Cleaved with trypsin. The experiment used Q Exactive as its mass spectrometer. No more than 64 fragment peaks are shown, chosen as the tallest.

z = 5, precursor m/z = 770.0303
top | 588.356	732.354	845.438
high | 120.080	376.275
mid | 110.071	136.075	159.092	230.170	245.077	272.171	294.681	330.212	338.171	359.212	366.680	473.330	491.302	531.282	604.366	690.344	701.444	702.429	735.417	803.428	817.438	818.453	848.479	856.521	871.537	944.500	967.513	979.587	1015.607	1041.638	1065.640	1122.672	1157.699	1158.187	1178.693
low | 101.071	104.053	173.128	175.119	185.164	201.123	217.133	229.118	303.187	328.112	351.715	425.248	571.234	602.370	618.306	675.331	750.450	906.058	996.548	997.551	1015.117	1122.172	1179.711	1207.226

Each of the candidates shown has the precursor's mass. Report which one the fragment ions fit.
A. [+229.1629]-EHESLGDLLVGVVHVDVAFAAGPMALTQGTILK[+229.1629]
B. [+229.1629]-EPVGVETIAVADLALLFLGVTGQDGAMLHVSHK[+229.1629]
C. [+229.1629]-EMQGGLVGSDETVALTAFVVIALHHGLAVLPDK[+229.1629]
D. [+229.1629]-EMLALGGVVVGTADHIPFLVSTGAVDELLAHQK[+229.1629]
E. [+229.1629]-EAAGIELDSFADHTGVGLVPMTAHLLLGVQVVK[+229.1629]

Answer C: [+229.1629]-EMQGGLVGSDETVALTAFVVIALHHGLAVLPDK[+229.1629]. Matched b and y ions per candidate: 2 for A, 2 for B, 24 for C, 2 for D and 2 for E.

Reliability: near certain
Peak identities: Imm-Q = 101.071, Imm-M = 104.053, Imm-H = 110.071, Imm-F = 120.080, TV-CO internal = 173.128, TV internal = 201.123, cleaved tag = 230.170, DE internal = 245.077, y3²⁺ = 294.681, b1 = 359.212, y1 = 376.275, y2 = 491.302, y3 = 588.356, y15³⁺ = 604.366, b3 = 618.306, b4 = 675.331, y4 = 701.444, b5 = 732.354, y12²⁺ = 750.450, a6 = 817.438, b6 = 845.438, y14²⁺ = 856.521, y6 = 871.537, y15²⁺ = 906.058, b7 = 944.500, y16²⁺ = 979.587, y17²⁺ = 1015.117, y8 = 1041.638, y18²⁺ = 1065.640, y19²⁺ = 1122.172, y19²⁺ iso1 = 1122.672, y20²⁺ = 1157.699, y9 = 1178.693, y21²⁺ = 1207.226